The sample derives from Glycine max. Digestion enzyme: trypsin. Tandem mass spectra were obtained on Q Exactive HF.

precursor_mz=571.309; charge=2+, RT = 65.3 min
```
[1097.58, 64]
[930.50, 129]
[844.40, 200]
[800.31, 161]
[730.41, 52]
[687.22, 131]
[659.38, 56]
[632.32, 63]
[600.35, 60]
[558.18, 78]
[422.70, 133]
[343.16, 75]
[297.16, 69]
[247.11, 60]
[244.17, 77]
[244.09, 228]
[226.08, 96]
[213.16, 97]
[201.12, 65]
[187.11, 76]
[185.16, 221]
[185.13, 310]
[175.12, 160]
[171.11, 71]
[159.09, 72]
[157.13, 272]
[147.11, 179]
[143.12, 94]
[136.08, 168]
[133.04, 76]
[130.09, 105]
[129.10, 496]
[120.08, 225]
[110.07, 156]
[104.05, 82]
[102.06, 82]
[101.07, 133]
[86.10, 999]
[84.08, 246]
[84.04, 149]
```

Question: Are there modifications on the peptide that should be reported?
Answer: Nope.

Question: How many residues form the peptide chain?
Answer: 11 residues.

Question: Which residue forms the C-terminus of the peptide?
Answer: K, lysine.

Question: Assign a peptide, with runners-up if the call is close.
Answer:
1. ALLPDTEASPK | almost certain, 99%

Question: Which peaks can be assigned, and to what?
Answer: 84.04 is imm E-18, 84.08 is imm K-17, 86.10 is imm L/I, 102.06 is imm E, 129.10 is y1-18, 130.09 is y1-17, 147.11 is y1, 157.13 is a2, 185.13 is b2, 244.17 is y2, 422.70 is y8^2, 632.32 is y6, 844.40 is y8

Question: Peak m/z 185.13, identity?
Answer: You are looking at b2 at m/z 185.13, which corresponds to the first 2 residues (AL), charge 1+.

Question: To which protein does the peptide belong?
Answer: polyribonucleotide nucleotidyltransferase (GLYMA_19G116700, A0A0R0EVK5), residues 740 to 750.

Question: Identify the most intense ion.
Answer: m/z 86.10 represents imm L/I, namely the immonium ion of leucine or isoleucine.

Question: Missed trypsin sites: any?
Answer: No missed sites.